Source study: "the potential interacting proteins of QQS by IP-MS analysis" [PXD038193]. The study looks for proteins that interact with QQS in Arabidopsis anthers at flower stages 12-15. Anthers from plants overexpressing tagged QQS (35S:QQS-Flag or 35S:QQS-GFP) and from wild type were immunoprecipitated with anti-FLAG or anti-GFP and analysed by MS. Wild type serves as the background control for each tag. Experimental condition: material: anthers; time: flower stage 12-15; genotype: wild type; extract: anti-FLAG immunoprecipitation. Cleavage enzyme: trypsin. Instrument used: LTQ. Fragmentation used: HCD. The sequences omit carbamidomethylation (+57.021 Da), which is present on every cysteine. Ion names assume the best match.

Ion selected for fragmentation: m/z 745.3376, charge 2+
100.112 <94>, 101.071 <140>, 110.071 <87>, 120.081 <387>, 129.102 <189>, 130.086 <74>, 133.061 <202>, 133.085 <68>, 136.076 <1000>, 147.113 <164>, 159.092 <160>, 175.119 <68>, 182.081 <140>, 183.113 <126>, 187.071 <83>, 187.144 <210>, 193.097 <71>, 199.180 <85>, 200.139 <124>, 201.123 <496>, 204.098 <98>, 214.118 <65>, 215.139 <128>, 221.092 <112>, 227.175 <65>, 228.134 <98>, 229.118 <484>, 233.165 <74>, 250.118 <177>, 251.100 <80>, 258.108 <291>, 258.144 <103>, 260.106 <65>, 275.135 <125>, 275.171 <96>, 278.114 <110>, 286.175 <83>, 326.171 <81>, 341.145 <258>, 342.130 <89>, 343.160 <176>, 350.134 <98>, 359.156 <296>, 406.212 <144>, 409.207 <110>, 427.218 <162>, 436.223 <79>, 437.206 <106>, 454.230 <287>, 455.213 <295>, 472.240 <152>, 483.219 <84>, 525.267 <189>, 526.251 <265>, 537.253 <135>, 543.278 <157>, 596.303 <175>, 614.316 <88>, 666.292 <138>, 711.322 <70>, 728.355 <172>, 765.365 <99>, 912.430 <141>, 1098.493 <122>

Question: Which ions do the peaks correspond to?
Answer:
- 147.113: y1
- 275.171: y2
- 406.212: y3
- 537.253: y4
- 666.292: y5
- 765.365: y6
- 912.430: y7
- 1098.493: y9
- 229.118: b2
- 129.102: y1-H2O
- 130.086: y1-NH3
- 258.144: y2-NH3
- 201.123: a2
- 350.134: internal YGE
- 101.071: Q immonium
- 120.081: F immonium
- 136.076: Y immonium

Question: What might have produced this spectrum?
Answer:
  IDYGEFVEMMQK [0.99]